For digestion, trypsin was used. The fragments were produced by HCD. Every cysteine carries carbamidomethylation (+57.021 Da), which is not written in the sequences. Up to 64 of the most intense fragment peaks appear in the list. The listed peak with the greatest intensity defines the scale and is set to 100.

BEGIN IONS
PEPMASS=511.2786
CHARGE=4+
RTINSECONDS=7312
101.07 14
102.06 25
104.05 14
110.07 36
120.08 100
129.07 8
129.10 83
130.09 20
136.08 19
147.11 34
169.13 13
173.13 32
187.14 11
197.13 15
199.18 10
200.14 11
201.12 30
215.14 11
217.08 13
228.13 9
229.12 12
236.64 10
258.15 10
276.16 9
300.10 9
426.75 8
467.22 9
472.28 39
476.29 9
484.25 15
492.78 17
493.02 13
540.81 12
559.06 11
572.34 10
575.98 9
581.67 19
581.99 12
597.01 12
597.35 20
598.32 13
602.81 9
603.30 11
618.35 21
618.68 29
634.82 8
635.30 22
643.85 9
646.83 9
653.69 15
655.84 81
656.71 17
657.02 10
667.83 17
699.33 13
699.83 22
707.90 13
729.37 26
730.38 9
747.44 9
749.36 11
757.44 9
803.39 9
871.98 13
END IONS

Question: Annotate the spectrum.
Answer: {"y1": 147.11, "y2": 276.16, "y4": 472.28, "y4++": 236.64, "b7++": 426.75, "b8++": 476.29, "b9++": 540.81, "b10++": 598.32, "b11++": 655.84, "b12++": 729.37, "y1-H2O": 129.10, "y1-NH3": 130.09, "y2-H2O": 258.15, "b11-H2O++": 646.83, "E immonium": 102.06, "F immonium": 120.08}

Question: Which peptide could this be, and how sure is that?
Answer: LRPRSIEVEN[+0.9840]DFLPVEK (near certain)

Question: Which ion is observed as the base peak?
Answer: m/z 120.08 is due to F immonium, that is, the immonium ion of phenylalanine.

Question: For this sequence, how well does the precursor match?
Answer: By calculation the m/z is 511.2784, which means an error of +0.4 ppm.

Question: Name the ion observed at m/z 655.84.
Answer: Assignment for m/z 655.84: b11++, i.e. the first 11 residues (LRPRSIEVEND), charge 2+.